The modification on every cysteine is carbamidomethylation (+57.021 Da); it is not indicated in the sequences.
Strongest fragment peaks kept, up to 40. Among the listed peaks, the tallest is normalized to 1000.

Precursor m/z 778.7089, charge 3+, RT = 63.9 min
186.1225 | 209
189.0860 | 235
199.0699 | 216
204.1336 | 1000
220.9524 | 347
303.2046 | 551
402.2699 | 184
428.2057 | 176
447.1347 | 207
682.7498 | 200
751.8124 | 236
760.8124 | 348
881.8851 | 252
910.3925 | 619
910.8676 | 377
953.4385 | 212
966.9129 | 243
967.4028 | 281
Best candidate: DTDDATHSHQFHQIEGLVVGK
Chance of being right: 0.90
Mods: none | Theoretical neutral mass: 2333.1036 Da | Bonds covered: 7 of 20 | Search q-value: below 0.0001 | Species: Streptococcus pneumoniae | Observed mass: 2333.105 Da
Explained peaks: y2-H2O+ (186.1225) | a2+ (189.0860) | b2-H2O+ (199.0699) | y2+ (204.1336) | y3+ (303.2046) | y4+ (402.2699) | b4+ (447.1347) | b13-H2O++ (751.8124) | b13++ (760.8124) | b15++ (881.8851) | b16++ (910.3925) | b17++ (966.9129)

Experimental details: The study covers Streptococcus pneumoniae TIGR4 and Streptococcus pneumoniae D39. Conditions of this sample: strain: D39; genotype: wild type; material: cell lysate; extract: size-exclusion fractions 4-5, >10 kDa, SDS-PAGE band. The enzyme used for digestion was trypsin. Instrument = Q Exactive HF.